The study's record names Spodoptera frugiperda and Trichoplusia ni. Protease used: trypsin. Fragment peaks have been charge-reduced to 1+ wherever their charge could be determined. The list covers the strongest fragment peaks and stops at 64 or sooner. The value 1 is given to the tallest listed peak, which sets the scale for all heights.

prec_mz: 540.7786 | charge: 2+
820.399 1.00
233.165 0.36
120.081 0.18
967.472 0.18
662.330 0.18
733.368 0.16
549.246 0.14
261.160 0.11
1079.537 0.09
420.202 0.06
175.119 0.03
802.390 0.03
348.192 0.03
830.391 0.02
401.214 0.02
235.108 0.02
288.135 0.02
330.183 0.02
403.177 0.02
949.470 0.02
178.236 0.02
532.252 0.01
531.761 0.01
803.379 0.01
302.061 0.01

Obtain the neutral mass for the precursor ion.
Neutral mass: 1079.543 Da; formula: (m/z − 1.00728) × 2.

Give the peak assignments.
- 175.119: y_1
- 420.202: y_3
- 549.246: y_4
- 662.330: y_5
- 733.368: y_6
- 820.399: y_7
- 967.472: y_8
- 261.160: b_2
- 348.192: b_3
- 403.177: y_3-NH3
- 802.390: y_7-H2O
- 803.379: y_7-NH3
- 330.183: b_3-H2O
- 233.165: a_2
- 235.108: FS internal
- 120.081: immonium F

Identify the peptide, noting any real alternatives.
- LFSALENMR: high